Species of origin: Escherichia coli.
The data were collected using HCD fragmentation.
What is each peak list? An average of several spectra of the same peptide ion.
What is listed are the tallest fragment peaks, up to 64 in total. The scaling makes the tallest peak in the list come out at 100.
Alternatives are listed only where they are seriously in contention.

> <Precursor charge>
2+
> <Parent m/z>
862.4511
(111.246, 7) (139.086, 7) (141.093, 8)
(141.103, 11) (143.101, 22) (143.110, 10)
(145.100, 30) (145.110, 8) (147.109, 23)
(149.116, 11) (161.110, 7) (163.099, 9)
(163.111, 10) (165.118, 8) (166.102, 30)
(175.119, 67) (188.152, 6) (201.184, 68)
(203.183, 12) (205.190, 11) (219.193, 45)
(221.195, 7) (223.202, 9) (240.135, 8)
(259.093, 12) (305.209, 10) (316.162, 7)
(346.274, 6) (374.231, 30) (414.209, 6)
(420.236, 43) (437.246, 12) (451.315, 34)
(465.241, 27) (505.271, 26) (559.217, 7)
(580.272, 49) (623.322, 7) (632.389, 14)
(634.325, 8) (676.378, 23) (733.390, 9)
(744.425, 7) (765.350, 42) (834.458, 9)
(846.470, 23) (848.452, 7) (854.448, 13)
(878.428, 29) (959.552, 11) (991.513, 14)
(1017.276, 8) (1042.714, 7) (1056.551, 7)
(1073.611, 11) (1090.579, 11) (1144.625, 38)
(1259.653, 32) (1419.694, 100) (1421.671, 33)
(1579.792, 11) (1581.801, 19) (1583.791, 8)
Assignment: [iTRAQ8plex]-C[Carbamidomethyl]DANIIVETASAR
Match confidence: very high
Chemical formula: C64[13C]7H122N21[15N]O25S; Cleavages seen: 9 of 12; Protein match: Glutamate synthase [NADPH] large chain (gltB, P09831); Residues: 645-657; Organism: Escherichia coli; Order taken from the database: T9-A12
Ions assigned: 175.119 = y1+, 505.271 = y5+, 634.325 = y6+, 733.390 = y7+, 846.470 = y8+, 959.552 = y9+, 1073.611 = y10+, 1144.625 = y11+, 1259.653 = y12+, 465.241 = b1+, 580.272 = b2+, 765.350 = b4+, 878.428 = b5+, 991.513 = b6+, 1090.579 = b7+, 316.162 = y3-NH3+, 1056.551 = y10-NH3+, 437.246 = a1+, 623.322 = a3+, 305.209 = tag ion